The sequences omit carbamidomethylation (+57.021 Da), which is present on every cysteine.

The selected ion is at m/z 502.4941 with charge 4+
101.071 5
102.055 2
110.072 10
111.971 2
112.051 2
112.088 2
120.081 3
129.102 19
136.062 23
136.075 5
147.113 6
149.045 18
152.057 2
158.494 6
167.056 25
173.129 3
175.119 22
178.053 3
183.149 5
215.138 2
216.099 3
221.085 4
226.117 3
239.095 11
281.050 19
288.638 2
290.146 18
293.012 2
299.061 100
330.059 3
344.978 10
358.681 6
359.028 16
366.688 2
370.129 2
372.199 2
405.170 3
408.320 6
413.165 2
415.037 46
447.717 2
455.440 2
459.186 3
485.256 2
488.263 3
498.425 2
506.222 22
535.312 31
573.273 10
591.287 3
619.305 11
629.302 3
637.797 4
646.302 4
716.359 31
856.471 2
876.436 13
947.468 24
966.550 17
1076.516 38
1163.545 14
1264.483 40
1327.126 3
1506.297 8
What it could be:
* QRLHPEDAESQPLTDDR [99%]
Modified residues: none
Chemical formula: C82H131N27O32
Precursor error: +1.0 ppm
Matched intensity: 38%
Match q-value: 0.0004
From protein: Deoxyguanosinetriphosphate triphosphohydrolase (dgt, Q8X8Y9)
Residues: 138-154
Species: Escherichia coli
Observed mass: 2005.947 Da
Annotation:
- 101.071: a1
- 102.055: imm. E
- 110.072: imm. H
- 112.088: imm. R-NH3
- 175.119: y1
- 290.146: y2
- 358.681: y6^2+
- 372.199: b6-H2O^2+
- 405.170: y3
- 413.165: int PEDA
- 506.222: y4
- 535.312: b4
- 573.273: b15^3+
- 619.305: y5
- 637.797: b11-NH3^2+
- 646.302: b11^2+
- 716.359: y6
- 876.436: b7
- 947.468: b8
- 1076.516: b9
- 1163.545: b10

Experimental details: The material is from Escherichia coli. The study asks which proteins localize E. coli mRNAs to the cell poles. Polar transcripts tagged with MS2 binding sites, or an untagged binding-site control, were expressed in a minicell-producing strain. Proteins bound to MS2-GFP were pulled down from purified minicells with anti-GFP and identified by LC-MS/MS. Recorded for this sample: strain: chi1488 (minicell-producing); material: minicells (cell poles); extract: anti-GFP pull-down of MS2-GFP-bound RNA, on-bead tryptic digest. The proteins had been digested by trypsin. Source instrument: Q Exactive Plus. The peak lists were processed by MaxQuant, which moves fragments of known charge to their 1+ m/z.